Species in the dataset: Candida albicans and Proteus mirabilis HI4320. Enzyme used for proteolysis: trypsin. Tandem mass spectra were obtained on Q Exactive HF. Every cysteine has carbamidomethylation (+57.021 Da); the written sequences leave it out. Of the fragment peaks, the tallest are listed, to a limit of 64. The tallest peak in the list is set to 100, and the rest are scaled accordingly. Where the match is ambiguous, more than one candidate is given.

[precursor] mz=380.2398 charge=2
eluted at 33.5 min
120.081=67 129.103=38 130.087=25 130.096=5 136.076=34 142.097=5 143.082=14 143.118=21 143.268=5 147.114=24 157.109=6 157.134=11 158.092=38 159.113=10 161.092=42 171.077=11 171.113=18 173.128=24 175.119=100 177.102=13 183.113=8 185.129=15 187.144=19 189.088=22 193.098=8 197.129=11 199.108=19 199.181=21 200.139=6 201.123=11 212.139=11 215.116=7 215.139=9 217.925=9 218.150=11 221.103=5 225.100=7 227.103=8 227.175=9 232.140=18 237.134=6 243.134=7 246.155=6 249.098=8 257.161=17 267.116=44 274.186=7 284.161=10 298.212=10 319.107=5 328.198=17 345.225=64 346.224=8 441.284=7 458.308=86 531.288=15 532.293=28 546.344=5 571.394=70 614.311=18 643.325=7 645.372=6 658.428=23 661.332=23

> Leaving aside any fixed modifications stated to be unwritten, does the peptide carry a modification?
The answer is no.

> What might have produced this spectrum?
  TSLIAVR 99%

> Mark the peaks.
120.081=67[n/a] 129.103=38[n/a] 130.087=25[n/a] 130.096=5[n/a] 136.076=34[n/a] 142.097=5[n/a] 143.082=14[n/a] 143.118=21[int AV-CO] 143.268=5[n/a] 147.114=24[n/a] 157.109=6[y1-H2O] 157.134=11[int IA-CO] 158.092=38[y1-NH3] 159.113=10[n/a] 161.092=42[a2] 171.077=11[b2-H2O] 171.113=18[int AV] 173.128=24[int SL-CO] 175.119=100[y1] 177.102=13[n/a] 183.113=8[int SL-H2O] 185.129=15[int IA] 187.144=19[n/a] 189.088=22[b2] 193.098=8[n/a] 197.129=11[n/a] 199.108=19[n/a] 199.181=21[int LI-CO] 200.139=6[n/a] 201.123=11[int SL] 212.139=11[n/a] 215.116=7[n/a] 215.139=9[n/a] 217.925=9[n/a] 218.150=11[n/a] 221.103=5[n/a] 225.100=7[n/a] 227.103=8[n/a] 227.175=9[int LI] 232.140=18[n/a] 237.134=6[n/a] 243.134=7[n/a] 246.155=6[n/a] 249.098=8[n/a] 257.161=17[y2-NH3] 267.116=44[n/a] 274.186=7[y2] 284.161=10[b3-H2O] 298.212=10[int LIA] 319.107=5[n/a] 328.198=17[y3-NH3] 345.225=64[y3] 346.224=8[n/a] 441.284=7[y4-NH3] 458.308=86[y4] 531.288=15[n/a] 532.293=28[n/a] 546.344=5[n/a] 571.394=70[y5] 614.311=18[n/a] 643.325=7[n/a] 645.372=6[n/a] 658.428=23[y6] 661.332=23[n/a]

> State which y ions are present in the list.
y1, y2, y3, y4, y5 and y6.

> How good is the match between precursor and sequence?
The mass error is 0.0 ppm, as the calculated m/z is 380.2398.

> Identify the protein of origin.
Alanine racemase (alr, B4EYI7, Proteus mirabilis), residues 241 to 247.

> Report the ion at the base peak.
mz=175.119; ion=y1; description=the last residue (R), charge 1+